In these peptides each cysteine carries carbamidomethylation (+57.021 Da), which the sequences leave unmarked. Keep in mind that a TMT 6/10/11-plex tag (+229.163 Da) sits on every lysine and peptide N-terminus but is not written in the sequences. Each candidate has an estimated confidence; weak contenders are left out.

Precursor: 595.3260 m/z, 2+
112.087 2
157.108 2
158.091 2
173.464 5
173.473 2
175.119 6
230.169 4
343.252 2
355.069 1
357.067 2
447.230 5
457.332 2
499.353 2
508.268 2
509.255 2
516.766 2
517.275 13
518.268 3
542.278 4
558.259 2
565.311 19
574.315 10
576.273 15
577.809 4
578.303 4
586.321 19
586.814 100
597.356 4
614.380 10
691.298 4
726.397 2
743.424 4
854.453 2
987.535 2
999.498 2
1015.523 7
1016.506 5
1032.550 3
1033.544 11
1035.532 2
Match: IRDEQSGR
Probability correct: 99%
Mods: only the fixed ones | Chemical formula: C45[13C]4H85N16[15N]O17 | Calculated monoisotopic mass: 1188.6414 Da | Precursor error: -3.3 ppm | Intensity explained: 67% | Bonds covered: 5 of 7 | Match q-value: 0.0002 | Protein: Isoleucine--tRNA ligase, cytoplasmic (CTHT_0007350, G0RYN8) | Precursor neutral mass: 1188.637 Da | Stretches of unproven order: Q5-G7
Fragment annotation: 112.087 immonium R-17, 157.108 y1-18, 158.091 y1-17, 175.119 y1, 230.169 whole tag, 343.252 b1, 447.230 y4, 499.353 b2, 508.268 b7^2+, 558.259 y5-18, 576.273 y5, 586.321 p-18^2+, 586.814 p-17^2+, 597.356 b3-17, 614.380 b3, 691.298 y6, 726.397 b4-17, 743.424 b4, 854.453 b5-17, 987.535 a7, 1015.523 b7

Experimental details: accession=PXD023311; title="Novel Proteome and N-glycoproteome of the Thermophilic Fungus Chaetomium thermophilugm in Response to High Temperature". Sample source (organism): Thermochaetoides thermophila. Conditions of this sample: strain: CGMCC 3.17990; material: mycelium; medium: CCM medium; time: 3 days growth; temperature: 30, 50 and 55 °C mixed in one TMT set; fraction: 10. Protease for the digest: trypsin. MS2 spectra: HCD, acquired on Q Exactive Plus.